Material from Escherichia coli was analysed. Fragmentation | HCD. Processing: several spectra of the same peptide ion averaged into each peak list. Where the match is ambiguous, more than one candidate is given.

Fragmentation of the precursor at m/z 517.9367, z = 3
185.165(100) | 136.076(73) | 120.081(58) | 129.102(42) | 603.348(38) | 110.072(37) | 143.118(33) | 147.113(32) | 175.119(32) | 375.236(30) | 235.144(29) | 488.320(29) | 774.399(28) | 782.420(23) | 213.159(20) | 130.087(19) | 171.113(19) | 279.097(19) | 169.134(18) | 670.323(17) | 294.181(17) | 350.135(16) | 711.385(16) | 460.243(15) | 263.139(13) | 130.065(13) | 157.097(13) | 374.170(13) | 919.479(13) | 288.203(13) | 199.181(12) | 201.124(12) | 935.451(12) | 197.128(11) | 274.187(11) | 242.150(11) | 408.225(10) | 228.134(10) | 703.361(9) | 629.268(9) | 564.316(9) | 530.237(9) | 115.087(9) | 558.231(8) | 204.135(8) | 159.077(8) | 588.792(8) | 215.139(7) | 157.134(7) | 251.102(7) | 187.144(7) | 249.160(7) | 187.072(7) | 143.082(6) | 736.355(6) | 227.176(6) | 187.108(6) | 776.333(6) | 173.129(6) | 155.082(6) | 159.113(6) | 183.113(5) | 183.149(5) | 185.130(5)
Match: VIYDAAHAFGVNFK [almost certain, 99%]
PTMs: none; Calculated mass: 1550.7882 Da; Bond coverage: 9 of 13
Ions assigned:
185.165(100) [a2] | 136.076(73) [Imm-Y] | 120.081(58) [Imm-F] | 129.102(42) [y1-H2O] | 603.348(38) [?] | 110.072(37) [Imm-H] | 143.118(33) [?] | 147.113(32) [y1] | 175.119(32) [?] | 375.236(30) [?] | 235.144(29) [?] | 488.320(29) [?] | 774.399(28) [?] | 782.420(23) [y7] | 213.159(20) [b2] | 130.087(19) [y1-NH3] | 171.113(19) [?] | 279.097(19) [YD internal] | 169.134(18) [?] | 670.323(17) [y12²⁺] | 294.181(17) [y2] | 350.135(16) [YDA internal] | 711.385(16) [y6] | 460.243(15) [y8²⁺] | 263.139(13) [?] | 130.065(13) [?] | 157.097(13) [GV internal] | 374.170(13) [?] | 919.479(13) [y8] | 288.203(13) [?] | 199.181(12) [?] | 201.124(12) [?] | 935.451(12) [?] | 197.128(11) [?] | 274.187(11) [?] | 242.150(11) [?] | 408.225(10) [y3] | 228.134(10) [?] | 703.361(9) [?] | 629.268(9) [?] | 564.316(9) [y5] | 530.237(9) [?] | 115.087(9) [AA-CO internal] | 558.231(8) [?] | 204.135(8) [?] | 159.077(8) [DA-CO internal] | 588.792(8) [y11²⁺] | 215.139(7) [?] | 157.134(7) [?] | 251.102(7) [YD-CO internal] | 187.144(7) [?] | 249.160(7) [?] | 187.072(7) [DA internal] | 143.082(6) [AA internal] | 736.355(6) [?] | 227.176(6) [?] | 187.108(6) [?] | 776.333(6) [?] | 173.129(6) [?] | 155.082(6) [?] | 159.113(6) [?] | 183.113(5) [?] | 183.149(5) [?] | 185.130(5) [?]